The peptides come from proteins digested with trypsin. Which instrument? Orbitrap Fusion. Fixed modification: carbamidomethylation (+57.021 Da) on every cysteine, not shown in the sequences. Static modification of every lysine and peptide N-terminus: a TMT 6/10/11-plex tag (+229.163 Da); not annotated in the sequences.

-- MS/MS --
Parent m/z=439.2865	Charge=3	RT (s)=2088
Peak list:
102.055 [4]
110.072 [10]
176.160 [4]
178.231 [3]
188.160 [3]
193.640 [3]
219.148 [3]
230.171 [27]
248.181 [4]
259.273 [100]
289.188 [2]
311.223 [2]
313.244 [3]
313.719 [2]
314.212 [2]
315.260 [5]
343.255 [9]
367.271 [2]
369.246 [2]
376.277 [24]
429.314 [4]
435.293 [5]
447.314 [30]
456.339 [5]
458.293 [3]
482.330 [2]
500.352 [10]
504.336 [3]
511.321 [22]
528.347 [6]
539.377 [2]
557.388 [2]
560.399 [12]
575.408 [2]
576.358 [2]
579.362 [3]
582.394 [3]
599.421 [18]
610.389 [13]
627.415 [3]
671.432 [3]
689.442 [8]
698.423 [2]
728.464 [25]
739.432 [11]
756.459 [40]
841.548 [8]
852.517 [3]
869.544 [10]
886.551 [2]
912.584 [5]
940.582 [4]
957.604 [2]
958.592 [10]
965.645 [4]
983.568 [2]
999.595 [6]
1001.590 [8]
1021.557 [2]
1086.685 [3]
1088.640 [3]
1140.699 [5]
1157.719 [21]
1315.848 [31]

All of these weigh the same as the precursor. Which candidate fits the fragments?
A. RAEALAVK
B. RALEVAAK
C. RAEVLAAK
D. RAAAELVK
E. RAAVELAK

The answer is E, RAAVELAK. Matched fragment ions of the b and y series: 3 for A, 5 for B, 5 for C, 4 for D and 11 for E.

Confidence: almost certain, 99%
What each peak is: 102.055 is Imm-E, 193.640 is b(1)++, 230.171 is cleaved tag, 314.212 is b(4)++, 376.277 is y(1), 429.314 is a(2), 447.314 is y(2), 500.352 is a(3), 511.321 is b(3)-NH3, 528.347 is b(3), 560.399 is y(3), 599.421 is a(4), 610.389 is b(4)-NH3, 627.415 is b(4), 671.432 is y(4)-H2O, 689.442 is y(4), 728.464 is a(5), 739.432 is b(5)-NH3, 756.459 is b(5), 841.548 is a(6), 852.517 is b(6)-NH3, 869.544 is b(6), 912.584 is a(7), 940.582 is b(7), 1315.848 is prec